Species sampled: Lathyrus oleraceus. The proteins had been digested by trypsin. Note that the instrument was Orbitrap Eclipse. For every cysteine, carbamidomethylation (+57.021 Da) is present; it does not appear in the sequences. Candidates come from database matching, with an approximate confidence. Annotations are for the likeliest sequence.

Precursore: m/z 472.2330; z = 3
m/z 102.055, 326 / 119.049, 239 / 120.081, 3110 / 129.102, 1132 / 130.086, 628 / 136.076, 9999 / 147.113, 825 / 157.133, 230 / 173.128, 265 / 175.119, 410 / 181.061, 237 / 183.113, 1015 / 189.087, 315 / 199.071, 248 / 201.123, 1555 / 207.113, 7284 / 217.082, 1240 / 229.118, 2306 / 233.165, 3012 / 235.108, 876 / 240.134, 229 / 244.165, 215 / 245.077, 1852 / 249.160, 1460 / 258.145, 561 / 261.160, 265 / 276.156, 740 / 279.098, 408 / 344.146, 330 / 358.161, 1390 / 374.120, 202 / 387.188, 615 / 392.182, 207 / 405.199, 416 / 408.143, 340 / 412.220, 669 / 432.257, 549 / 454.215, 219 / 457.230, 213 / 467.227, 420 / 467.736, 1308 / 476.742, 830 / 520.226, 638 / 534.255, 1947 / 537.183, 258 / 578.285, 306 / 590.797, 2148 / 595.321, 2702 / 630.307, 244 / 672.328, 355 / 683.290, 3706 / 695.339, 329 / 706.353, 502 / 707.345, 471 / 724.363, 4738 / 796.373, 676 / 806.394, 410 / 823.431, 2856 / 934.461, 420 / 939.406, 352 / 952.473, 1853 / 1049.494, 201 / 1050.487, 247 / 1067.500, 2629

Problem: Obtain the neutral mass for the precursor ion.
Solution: The calculation (m/z − 1.00728) × 3 returns 1413.677 Da.

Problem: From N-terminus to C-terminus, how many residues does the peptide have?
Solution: 11 amino acid residues.

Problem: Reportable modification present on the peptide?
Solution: None.

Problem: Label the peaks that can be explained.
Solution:
- y1+, 147.11
- y2+, 276.16
- y3+, 432.26
- y4+, 595.32
- y5+, 724.36
- y6+, 823.43
- y6++, 412.22
- y7+, 952.47
- y7++, 476.74
- y8+, 1067.50
- y8++, 534.26
- y9++, 590.80
- y10++, 672.33
- b2+, 235.11
- y1-H2O+, 129.10
- y1-NH3+, 130.09
- y2-H2O+, 258.15
- y5-H2O+, 706.35
- y7-H2O+, 934.46
- y7-H2O++, 467.74
- y8-H2O+, 1049.49
- a2+, 207.11
- int LD-CO, 201.12
- int DE-CO, 217.08
- int LD, 229.12
- int DE, 245.08
- int DEV, 344.15
- int LDE, 358.16
- int YLD, 392.18
- int LDEV, 457.23
- imm E, 102.06
- imm Y, 136.08

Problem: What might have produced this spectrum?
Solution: AYLDEVEYREK - 99%
Likely interfering peptide: FIYDEEK (2+, m/z 472.22): b2+ 261.16, y3+ 405.20, y4+ 520.23, y5+ 683.29, y6+ 796.37